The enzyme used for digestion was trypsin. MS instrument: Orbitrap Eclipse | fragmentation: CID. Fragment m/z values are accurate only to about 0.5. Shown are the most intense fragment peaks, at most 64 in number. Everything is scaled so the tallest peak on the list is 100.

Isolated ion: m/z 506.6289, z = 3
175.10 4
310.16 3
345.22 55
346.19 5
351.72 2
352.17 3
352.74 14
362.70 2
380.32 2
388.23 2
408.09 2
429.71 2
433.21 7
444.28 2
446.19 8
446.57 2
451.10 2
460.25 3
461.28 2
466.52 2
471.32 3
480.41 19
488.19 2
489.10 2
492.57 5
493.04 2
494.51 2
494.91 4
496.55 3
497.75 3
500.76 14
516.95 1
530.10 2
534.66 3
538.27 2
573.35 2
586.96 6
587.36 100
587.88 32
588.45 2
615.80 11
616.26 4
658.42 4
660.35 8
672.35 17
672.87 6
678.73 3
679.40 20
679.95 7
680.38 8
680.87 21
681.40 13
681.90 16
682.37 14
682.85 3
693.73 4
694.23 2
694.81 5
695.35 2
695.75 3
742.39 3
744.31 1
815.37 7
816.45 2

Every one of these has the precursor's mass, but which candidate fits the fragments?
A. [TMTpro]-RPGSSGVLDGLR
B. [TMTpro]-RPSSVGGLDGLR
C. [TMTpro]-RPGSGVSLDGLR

Choice C, [TMTpro]-RPGSGVSLDGLR.

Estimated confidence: confident, 99%
Ions assigned: 175.10: y1; 345.22: y3; 460.25: y4; 500.76: precursor-H2O+++; 587.36: a3 or b9++; 615.80: b10++; 660.35: y6; 672.35: b11++